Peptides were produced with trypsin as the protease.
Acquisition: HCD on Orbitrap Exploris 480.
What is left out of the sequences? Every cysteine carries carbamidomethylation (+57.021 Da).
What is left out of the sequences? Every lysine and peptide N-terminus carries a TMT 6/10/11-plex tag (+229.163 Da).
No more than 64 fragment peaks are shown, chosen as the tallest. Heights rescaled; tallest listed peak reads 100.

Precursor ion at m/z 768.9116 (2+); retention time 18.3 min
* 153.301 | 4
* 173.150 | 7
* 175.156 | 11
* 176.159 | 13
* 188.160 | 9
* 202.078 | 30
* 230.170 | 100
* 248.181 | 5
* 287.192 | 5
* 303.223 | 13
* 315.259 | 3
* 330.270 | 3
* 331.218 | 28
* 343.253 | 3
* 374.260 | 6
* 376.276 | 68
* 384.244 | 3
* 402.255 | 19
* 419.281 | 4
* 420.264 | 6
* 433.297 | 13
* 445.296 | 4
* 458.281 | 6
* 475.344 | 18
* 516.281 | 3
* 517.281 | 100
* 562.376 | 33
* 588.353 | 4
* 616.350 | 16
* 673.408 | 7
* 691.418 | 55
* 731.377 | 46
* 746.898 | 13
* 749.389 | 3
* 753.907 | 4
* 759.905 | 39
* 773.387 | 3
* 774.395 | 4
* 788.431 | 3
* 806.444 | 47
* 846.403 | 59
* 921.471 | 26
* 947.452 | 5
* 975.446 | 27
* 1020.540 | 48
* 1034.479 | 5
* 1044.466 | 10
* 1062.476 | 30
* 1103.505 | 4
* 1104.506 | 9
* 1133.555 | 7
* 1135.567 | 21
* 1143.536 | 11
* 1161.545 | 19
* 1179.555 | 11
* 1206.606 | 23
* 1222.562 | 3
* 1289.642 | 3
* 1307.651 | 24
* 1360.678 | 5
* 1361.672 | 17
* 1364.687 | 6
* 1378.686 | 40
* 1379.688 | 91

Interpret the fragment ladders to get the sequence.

The precursor at m/z 768.9116, charge 2+, has a neutral mass of 1535.809 Da.

y fragments, read from the C-terminus, starting with one water and one proton (19.018):
y1 376.276: +357.258 = K(+229.16)
y2 475.344: +99.068 = V
y3 562.376: +87.032 = S
y4 691.418: +129.042 = E
y5 806.444: +115.026 = D
y6 921.471: +115.027 = D
y7 1020.540: +99.069 = V
y8 1135.567: +115.027 = D
y9 1206.606: +71.039 = A
Going from the last y ion to the whole peptide (MH+): 330.21 = T with the terminal +229.16

The b-ion series, read from the N-terminus, with a start of 1.007 (one proton):
b1 331.218: +330.211 = T with the terminal +229.16
b2 402.255: +71.037 = A
b3 517.281: +115.026 = D
b4 616.350: +99.069 = V
b5 731.377: +115.027 = D
b6 846.403: +115.026 = D
b7 975.446: +129.043 = E
b8 1062.476: +87.030 = S
b9 1161.545: +99.069 = V
Interval from the last b ion to the full peptide (MH+ less H2O): 357.26 = K(+229.16)

Calculated mass 1535.808 Da; matched peptide TADVDDESVK.

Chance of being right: 99%
Peak assignments:
m/z 230.170: whole tag
m/z 303.223: a1
m/z 331.218: b1
m/z 374.260: a2
m/z 376.276: y1
m/z 384.244: b2-H2O
m/z 402.255: b2
m/z 475.344: y2
m/z 517.281: b3
m/z 562.376: y3
m/z 588.353: a4
m/z 616.350: b4
m/z 673.408: y4-H2O
m/z 691.418: y4
m/z 731.377: b5
m/z 759.905: parent-H2O²⁺
m/z 788.431: y5-H2O
m/z 806.444: y5
m/z 846.403: b6
m/z 921.471: y6
m/z 947.452: a7
m/z 975.446: b7
m/z 1020.540: y7
m/z 1034.479: a8
m/z 1044.466: b8-H2O
m/z 1062.476: b8
m/z 1133.555: a9
m/z 1135.567: y8
m/z 1143.536: b9-H2O
m/z 1161.545: b9
m/z 1206.606: y9